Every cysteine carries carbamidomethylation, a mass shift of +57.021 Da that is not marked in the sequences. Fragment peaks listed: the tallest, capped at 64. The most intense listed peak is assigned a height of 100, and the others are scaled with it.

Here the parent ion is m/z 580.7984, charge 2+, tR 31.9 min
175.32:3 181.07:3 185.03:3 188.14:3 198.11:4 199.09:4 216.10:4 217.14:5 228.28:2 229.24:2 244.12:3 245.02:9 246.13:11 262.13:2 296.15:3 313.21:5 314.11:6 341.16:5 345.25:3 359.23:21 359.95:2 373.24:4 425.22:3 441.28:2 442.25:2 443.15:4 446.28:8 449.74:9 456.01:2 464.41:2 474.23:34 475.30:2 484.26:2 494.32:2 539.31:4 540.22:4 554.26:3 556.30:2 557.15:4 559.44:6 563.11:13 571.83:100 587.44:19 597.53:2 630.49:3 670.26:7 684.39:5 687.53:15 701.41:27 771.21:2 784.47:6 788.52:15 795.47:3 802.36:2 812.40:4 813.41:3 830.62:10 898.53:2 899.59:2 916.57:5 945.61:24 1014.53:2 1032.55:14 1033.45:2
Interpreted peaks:
y2: 246.13
y5: 559.44
y6: 630.49
y7: 687.53
y8: 788.52
y9: 916.57
b2: 245.02
b3: 373.24
b4: 474.23
y2-H2O: 228.28
y2-NH3: 229.24
y9-H2O++: 449.74
a2: 217.14
precursor-H2O++: 571.83
b4 isotope: 475.30
Likeliest peptide: DEQTGAITVAR (prob. 0.99)
Chemical formula: C47H81N15O19
Calculated mass: 1159.5833 Da
Cleavages seen: 6 of 10
Organism: Mus musculus
Order not fixed by the main ion series: D1-E2, I7-V9, A10-R11

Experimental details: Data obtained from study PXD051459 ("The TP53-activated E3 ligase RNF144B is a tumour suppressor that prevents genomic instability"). organism=Mus musculus. The study asks which proteins the TP53 target E3 ubiquitin ligase RNF144B controls during suppression of transformation. Oncogene-expressing (E1A and HRas G12V) mouse embryonic fibroblasts carrying a control shRNA against Renilla luciferase or an shRNA against Rnf144b were compared by label-free steady-state proteomics in three biological replicates each. Experimental condition: material: oncogene-expressing (E1A, HRas G12V) mouse embryonic fibroblasts; genotype: Rnf144b knockdown (shRNA); medium: DMEM with 10% FBS. Peptides were generated by digestion with trypsin. Data were collected with HCD fragmentation on Orbitrap Eclipse. MS2 resolution: low (0.5 m/z tolerance).